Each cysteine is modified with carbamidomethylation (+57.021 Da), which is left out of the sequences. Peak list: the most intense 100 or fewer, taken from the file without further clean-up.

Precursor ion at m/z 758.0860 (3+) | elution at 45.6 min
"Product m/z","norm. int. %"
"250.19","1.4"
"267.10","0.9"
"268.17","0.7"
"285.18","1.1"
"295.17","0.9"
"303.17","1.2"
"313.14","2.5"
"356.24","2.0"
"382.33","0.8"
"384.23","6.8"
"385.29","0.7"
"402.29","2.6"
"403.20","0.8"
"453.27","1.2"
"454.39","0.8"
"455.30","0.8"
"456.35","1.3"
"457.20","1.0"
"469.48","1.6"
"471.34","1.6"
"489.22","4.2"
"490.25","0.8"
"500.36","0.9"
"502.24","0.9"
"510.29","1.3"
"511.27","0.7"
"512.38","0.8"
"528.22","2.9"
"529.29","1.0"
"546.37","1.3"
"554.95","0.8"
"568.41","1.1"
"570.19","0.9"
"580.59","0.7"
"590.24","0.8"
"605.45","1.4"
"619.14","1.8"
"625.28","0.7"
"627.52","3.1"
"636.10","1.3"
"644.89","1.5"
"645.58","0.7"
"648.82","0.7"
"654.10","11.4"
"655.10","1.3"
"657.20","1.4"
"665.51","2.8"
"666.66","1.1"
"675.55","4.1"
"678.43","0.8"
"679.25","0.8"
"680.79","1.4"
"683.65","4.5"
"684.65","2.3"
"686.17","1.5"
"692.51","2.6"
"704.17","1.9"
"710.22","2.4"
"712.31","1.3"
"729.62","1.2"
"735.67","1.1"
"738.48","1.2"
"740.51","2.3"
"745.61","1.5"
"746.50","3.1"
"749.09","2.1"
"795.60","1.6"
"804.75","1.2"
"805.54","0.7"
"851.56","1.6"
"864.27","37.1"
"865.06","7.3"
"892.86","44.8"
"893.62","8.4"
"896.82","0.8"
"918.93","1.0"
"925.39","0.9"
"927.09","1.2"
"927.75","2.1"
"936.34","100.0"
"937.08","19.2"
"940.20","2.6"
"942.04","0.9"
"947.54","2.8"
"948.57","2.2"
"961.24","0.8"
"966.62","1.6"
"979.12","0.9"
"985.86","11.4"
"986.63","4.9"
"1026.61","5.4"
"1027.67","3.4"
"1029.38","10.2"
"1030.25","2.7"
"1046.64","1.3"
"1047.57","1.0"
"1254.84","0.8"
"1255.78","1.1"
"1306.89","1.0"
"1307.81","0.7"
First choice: SGASVSGPIPLPTEKSVYTILR
How sure: 99%
Molecular formula: C102H170N26O32 | Cleavages seen: 7 of 21 | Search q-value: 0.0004 | Source protein: Small ribosomal subunit protein uS10 (rpsJ, P21471) | Residues: 32-53 | Species: Bacillus subtilis
Peak annotations:
b5	402.29
b5 isotope	403.20
b6	489.22
b6 isotope	490.25
b7-H2O	528.22
b7-H2O isotope	529.29
y11++	654.10
y5	665.51
y5 isotope	666.66
y15++	864.27
y16++	892.86
y17++	936.34
y18++	985.86
y19++	1029.38

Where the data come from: The specimen is from Bacillus subtilis subsp. subtilis str. 168. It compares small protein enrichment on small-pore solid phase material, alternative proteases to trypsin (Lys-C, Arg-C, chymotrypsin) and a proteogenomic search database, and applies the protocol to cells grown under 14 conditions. Sample conditions: strain: 168 trp+; material: cells (intracellular proteins); extract: Arg-C digest; method: LTQ Orbitrap Elite, CID. Enzymatic digestion was performed using trypsin. Fragmentation was done with CID. Fragment m/z values are accurate only to about 0.5.